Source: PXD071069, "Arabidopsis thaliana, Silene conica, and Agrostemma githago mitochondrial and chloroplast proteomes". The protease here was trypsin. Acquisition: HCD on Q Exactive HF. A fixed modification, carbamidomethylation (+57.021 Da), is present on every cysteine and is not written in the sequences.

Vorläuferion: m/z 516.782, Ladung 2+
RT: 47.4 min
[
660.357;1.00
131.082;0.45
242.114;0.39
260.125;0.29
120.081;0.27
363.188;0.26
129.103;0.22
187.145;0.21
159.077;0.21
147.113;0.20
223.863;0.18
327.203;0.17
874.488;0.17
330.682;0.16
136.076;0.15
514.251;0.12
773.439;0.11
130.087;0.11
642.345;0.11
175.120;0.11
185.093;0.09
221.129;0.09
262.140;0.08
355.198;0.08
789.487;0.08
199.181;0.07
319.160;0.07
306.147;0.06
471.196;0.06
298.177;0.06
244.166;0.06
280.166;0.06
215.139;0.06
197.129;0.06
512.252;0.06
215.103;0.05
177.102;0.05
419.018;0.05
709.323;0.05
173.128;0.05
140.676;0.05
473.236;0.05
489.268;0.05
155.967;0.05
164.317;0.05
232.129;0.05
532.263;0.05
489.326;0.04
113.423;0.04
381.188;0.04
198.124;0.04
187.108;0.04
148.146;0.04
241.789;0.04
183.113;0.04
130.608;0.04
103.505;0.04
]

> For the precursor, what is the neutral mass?
It comes to 1031.549 Da, via (m/z − 1.00728) × 2.

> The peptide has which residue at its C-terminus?
Lysine, symbol K.

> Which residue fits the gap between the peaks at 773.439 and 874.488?
They sit 101.049 apart, and that matches threonine (T) (residue mass 101.048).

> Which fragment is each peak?
y6 at 660.357; a2 at 131.082; b3-H2O at 242.114; b3 at 260.125; y3 at 363.188; y1-H2O at 129.103; int TL-CO at 187.145; b2 at 159.077; y1 at 147.113; y8 at 874.488; y6 2+ at 330.682; int PSITD at 514.251; y7 at 773.439; y1-NH3 at 130.087; y6-H2O at 642.345; int PS at 185.093; y2 at 262.140; b4-H2O at 355.198; int LPS at 298.177; int LPS-H2O at 280.166; int TL at 215.139; int TL-H2O at 197.129; a3 at 232.129

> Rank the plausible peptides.
  SATLPSITDK, probability 0.99

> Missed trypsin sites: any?
There are none.

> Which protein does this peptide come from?
Plastidial pyruvate kinase 3, chloroplastic (PKP3, Q93Z53, Arabidopsis thaliana), residues 259 to 268.

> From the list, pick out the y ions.
y1, y2, y3, y6, y7 and y8.